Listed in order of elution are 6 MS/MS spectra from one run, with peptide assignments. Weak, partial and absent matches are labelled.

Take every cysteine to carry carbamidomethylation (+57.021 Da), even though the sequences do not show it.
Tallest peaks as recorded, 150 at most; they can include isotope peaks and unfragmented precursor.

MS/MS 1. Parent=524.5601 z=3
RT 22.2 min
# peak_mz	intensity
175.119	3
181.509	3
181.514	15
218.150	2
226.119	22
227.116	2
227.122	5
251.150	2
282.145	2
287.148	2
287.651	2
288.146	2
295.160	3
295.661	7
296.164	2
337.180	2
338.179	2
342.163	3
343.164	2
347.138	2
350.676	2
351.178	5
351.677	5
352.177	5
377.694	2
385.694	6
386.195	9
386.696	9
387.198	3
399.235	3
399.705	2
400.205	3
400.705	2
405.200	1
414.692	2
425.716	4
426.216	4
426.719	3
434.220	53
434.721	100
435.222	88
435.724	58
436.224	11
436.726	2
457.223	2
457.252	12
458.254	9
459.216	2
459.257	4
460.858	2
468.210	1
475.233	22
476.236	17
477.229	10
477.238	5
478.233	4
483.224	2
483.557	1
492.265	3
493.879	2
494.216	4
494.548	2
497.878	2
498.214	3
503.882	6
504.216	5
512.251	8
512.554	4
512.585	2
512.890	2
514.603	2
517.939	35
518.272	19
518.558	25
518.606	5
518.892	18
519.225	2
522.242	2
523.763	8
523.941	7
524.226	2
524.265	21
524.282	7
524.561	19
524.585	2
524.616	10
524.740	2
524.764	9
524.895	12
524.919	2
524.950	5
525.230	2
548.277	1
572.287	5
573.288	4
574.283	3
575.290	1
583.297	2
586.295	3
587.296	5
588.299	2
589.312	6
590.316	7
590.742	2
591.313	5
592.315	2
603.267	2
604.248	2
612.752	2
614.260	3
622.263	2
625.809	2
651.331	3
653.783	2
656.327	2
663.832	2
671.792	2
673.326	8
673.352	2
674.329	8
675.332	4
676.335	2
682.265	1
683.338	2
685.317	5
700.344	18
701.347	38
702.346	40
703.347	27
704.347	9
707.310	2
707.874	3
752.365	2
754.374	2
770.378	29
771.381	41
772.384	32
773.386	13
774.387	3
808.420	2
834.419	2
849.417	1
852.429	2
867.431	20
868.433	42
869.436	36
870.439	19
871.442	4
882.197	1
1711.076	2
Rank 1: unassigned

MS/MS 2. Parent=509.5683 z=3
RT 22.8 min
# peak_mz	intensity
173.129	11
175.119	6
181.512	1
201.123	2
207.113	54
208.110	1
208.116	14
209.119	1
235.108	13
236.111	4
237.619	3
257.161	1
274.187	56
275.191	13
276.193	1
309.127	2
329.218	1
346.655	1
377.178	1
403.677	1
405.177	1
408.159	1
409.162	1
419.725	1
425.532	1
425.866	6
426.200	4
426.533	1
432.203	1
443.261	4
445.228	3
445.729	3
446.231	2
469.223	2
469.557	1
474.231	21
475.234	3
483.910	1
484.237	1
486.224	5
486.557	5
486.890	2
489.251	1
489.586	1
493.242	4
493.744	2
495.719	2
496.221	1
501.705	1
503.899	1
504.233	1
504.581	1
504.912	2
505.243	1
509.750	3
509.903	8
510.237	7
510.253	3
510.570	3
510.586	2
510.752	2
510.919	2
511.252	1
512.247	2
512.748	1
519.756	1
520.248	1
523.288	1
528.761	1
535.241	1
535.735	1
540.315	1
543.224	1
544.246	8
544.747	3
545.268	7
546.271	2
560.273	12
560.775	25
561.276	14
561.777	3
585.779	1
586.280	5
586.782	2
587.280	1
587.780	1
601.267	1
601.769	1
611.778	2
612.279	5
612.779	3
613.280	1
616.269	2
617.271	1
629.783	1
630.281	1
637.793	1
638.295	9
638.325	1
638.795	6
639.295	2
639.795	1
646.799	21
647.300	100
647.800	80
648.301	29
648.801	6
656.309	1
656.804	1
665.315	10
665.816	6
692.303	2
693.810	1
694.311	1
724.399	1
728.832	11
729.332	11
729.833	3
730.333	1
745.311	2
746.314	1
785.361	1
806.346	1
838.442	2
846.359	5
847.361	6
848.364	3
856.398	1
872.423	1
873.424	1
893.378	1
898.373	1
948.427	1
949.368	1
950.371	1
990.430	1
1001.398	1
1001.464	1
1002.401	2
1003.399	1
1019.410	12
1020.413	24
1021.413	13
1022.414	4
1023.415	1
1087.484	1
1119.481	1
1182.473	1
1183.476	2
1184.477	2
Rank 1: not identified

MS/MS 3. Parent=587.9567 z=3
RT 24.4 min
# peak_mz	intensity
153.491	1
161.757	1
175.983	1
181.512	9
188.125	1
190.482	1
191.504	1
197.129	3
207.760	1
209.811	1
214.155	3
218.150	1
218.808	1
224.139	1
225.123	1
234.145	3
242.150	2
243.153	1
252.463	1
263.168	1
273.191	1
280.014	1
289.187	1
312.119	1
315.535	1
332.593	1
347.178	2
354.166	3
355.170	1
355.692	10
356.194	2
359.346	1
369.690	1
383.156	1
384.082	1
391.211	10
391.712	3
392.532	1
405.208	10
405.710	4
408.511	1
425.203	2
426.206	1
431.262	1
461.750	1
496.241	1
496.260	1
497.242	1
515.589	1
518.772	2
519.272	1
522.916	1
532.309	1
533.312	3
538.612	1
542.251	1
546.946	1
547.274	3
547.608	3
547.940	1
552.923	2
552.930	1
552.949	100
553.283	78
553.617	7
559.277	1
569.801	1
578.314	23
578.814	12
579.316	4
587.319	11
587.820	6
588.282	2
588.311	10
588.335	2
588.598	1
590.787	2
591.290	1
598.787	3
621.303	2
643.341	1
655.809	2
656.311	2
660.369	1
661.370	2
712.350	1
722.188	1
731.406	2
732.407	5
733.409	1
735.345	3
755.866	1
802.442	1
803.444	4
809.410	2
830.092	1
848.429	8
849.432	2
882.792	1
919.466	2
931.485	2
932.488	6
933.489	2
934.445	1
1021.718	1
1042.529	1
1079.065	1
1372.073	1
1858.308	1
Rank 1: no reliable match

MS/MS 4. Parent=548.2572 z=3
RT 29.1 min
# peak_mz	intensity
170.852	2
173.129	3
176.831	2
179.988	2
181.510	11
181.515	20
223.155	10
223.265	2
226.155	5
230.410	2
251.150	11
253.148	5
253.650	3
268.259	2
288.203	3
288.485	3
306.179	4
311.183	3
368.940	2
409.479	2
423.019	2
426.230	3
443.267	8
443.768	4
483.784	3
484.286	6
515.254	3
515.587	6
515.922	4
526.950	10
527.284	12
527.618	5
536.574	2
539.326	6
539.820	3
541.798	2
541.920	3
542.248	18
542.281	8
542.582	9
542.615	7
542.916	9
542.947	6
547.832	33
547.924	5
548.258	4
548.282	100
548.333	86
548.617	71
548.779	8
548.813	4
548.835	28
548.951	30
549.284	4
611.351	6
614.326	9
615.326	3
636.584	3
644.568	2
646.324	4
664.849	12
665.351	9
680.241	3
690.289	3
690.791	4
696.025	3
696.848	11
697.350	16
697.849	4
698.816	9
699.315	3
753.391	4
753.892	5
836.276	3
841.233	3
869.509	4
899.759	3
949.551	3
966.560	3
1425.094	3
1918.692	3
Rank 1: not identified

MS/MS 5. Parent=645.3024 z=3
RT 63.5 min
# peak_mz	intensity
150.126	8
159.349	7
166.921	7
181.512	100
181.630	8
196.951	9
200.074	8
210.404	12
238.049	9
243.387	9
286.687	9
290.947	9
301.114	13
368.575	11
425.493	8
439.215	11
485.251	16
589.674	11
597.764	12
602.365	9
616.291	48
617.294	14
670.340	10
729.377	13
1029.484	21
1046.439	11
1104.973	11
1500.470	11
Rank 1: DKWQM(+15.99)SIGENIMYFR - 0.90
Fragment matches:
485.25 y3+
616.29 y4+
729.38 y5+
1029.48 y8+
301.11 int. GEN
617.29 y4+ isotope

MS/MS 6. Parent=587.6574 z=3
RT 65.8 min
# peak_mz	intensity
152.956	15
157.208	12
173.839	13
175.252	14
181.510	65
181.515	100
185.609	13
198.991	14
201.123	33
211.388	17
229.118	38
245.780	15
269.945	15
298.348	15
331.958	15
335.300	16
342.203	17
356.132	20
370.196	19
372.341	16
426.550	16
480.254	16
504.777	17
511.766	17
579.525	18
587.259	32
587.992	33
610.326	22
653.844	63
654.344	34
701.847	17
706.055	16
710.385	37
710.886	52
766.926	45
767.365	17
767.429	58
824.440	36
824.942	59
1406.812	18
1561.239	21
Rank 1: LDLLSPNHFVYLTTK - 0.90
Fragment matches:
504.78 y8++
610.33 y10++
653.84 y11++
710.39 y12++
766.93 y13++
824.44 y14++
229.12 b2+
342.20 b3+
201.12 a2+
654.34 y11++ isotope
710.89 y12++ isotope
767.43 y13++ isotope
824.94 y14++ isotope

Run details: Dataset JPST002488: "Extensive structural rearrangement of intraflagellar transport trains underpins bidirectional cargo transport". Material from Chlamydomonas reinhardtii was analysed. Deciliated cilia cross-linked in situ with 1 mM DSSO, acetone precipitated, reduced, alkylated, digested with trypsin/LysC, C18 desalted, fractionated by Superdex 30 size exclusion chromatography; Orbitrap Eclipse LC-MS with FAIMS at several compensation voltages. Sample details: strain: CC-4422 (dhc1b-3, mt+); genotype: dhc1b-3 temperature-sensitive dynein-2 heavy chain mutant; material: cilia; treatment: 34 °C for 10 hours, in situ DSSO cross-linking; medium: Tris-acetate-phosphate (TAP); extract: DSSO cross-linked peptides, size exclusion chromatography fraction; fraction: SEC B12. The enzyme used for digestion was trypsin. Instrument = Orbitrap Eclipse.